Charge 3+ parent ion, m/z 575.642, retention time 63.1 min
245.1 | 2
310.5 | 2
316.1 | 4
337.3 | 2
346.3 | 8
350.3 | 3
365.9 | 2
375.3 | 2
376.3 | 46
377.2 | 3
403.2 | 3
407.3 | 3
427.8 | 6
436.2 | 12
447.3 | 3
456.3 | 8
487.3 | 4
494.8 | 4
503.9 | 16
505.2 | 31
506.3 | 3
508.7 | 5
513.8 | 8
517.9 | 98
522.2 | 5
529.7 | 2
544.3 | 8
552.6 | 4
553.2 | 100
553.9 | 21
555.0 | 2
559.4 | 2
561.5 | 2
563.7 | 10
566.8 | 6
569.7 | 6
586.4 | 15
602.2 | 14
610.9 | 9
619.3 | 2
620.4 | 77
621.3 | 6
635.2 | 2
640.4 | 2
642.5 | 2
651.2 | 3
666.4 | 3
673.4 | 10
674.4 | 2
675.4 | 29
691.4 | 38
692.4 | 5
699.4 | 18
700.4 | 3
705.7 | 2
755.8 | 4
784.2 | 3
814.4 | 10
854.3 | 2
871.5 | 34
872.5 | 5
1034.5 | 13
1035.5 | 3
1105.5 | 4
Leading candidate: (+229.16)-AEGVIDGYADEK(+229.16)
Reliability: high, 99%
PTMs: a TMT 6/10/11-plex tag on the N-terminus and a TMT 6/10/11-plex tag on K12; Formula: C70[13C]8H123N15[15N]2O26; Theoretical neutral mass: 1723.9034 Da; Matched intensity: 81%; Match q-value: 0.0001; From protein: A-kinase anchor protein 9 (AKAP9, Q99996); Position in protein: 1920-1931; Species: Homo sapiens; Order not shown by the fragments: A1-V4
Annotation:
- y(4)^2, 346.3
- y(1), 376.3
- y(1) 13C, 377.2
- b(7)^2, 436.2
- y(6)^2, 456.3
- y(2), 505.2
- y(2) 13C, 506.3
- b(8)-H2O^2, 508.7
- y(7)^2, 513.8
- b(8)^2, 517.9
- b(9)-H2O^2, 544.3
- b(9)^2, 553.2
- b(4), 586.4
- b(10)^2 or y(9)-H2O^2, 610.9
- y(3), 620.4
- y(3) 13C, 621.3
- b(11)-H2O^2, 666.4
- y(4)-H2O, 673.4
- y(4)-H2O 13C, 674.4
- b(11)^2, 675.4
- y(4), 691.4
- y(4) 13C, 692.4
- b(5), 699.4
- b(5) 13C, 700.4
- b(6), 814.4
- y(5), 854.3
- b(7), 871.5
- b(7) 13C, 872.5
- b(8), 1034.5
- b(8) 13C, 1035.5
- b(9), 1105.5

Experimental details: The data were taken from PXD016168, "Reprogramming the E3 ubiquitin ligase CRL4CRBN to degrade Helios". The specimen is from Homo sapiens. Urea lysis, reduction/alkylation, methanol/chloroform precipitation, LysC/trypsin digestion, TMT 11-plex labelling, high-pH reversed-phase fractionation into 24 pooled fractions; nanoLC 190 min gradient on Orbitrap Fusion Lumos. Recorded for this sample: run type: fraction series; strain: Jurkat; material: cells; health: T-cell acute lymphoblastic leukemia cell line; time: 4 hours; tmt channels: vehicle (DMSO) x3, ALV1 1 µM, ALV2 1 µM; fraction: 6. The proteins had been digested by trypsin. Spectra from Orbitrap Fusion Lumos, fragmentation method CID. Fragment m/z values are accurate only to about 0.5.